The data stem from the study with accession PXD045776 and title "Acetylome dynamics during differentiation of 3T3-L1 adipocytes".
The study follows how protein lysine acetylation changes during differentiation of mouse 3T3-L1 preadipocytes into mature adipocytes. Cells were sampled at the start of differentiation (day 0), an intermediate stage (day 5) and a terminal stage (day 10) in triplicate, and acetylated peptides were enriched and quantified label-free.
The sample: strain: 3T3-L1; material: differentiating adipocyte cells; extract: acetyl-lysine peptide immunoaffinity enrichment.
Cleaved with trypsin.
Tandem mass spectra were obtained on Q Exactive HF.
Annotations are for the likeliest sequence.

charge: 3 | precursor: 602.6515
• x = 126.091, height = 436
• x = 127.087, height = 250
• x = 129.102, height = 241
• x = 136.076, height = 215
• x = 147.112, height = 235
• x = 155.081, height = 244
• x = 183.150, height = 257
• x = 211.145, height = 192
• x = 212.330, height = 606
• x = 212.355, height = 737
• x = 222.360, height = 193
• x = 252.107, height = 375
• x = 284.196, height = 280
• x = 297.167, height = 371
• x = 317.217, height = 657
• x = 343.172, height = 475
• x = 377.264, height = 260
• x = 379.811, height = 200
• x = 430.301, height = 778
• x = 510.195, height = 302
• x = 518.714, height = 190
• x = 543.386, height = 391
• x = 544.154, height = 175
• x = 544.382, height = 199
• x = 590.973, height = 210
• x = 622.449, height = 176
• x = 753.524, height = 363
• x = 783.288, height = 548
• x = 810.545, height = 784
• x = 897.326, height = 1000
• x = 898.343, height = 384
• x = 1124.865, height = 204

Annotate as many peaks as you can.
897.326 [b8], 810.545 [y7], 430.301 [y3], 317.217 [y2], 783.288 [b7], 126.091 [Imm-K(ac)-NH3], 543.386 [y4], 252.107 [b2], 753.524 [y6], 510.195 [b4], 284.196 [int. IK[+42.0106]], 377.264 [y6²⁺], 183.150 [int. PL-CO], 127.087 [int. GP-CO], 155.081 [int. GP], 129.102 [y1-H2O], 147.112 [y1], 211.145 [int. PL]

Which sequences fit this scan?
HNEETGDNVGPLIIK[+42.0106]K (confidence 99%)

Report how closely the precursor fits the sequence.
From the calculated m/z, 602.6513, an error of +0.4 ppm follows.

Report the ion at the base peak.
The peak at m/z 897.326 belongs to b8, i.e. the first 8 residues (HNEETGDN), charge 1+.

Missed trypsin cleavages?
Count: 0.